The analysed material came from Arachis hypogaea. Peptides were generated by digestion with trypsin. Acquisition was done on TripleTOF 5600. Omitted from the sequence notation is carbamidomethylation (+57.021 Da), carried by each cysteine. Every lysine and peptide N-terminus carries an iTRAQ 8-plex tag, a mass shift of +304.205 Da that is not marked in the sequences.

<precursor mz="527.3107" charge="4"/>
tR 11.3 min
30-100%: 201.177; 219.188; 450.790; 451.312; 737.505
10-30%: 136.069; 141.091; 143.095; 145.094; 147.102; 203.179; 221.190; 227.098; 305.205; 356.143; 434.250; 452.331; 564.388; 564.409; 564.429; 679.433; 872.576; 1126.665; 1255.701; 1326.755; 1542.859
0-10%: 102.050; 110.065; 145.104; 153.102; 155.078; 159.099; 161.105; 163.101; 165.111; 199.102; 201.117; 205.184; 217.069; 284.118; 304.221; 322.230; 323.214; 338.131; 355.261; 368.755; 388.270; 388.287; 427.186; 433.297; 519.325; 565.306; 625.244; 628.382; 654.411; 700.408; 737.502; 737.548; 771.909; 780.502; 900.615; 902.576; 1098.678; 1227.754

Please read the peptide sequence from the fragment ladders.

The 4+ precursor ion, m/z 527.3107, has neutral mass 2105.214 Da.

Reading from the C-terminal end, the y series starts at water plus a proton (19.018):
y1 451.312: +432.294 = K(+304.21)
y2 564.409: +113.097 = L/I
y3 679.433: +115.024 = D
Delta mass, final y ion to intact peptide (MH+): 1426.79 = residues left unassigned

b series, N-terminal residue first, counted from a proton (1.007):
b1 737.505: +736.498 = K(+304.21) with the terminal +304.21
b? 1126.665: +389.160 = residues left unassigned
b? 1255.701: +129.036 = E
b? 1326.755: +71.054 = A

The complement of y 679.433 lies 101.04 from b 1326.755: T

These steps get as far as K(389.160 Da)EATDLK, leaving the gaps open. Any L could be I.

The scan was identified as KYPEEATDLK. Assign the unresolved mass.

- YPE: calculated 389.159, observed 389.160
Whole peptide: calculated 2105.214 Da, measured 2105.214.

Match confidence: 0.99
Fragment matches:
- 451.31: y_1
- 564.41: y_2
- 679.43: y_3
- 737.51: b_1
- 450.79: b_2^2
- 1126.67: b_4
- 1255.70: b_5
- 1326.76: b_6
- 771.91: b_8^2
- 872.58: a_2
- 338.13: int(PEE-H2O)
- 356.14: int(PEE)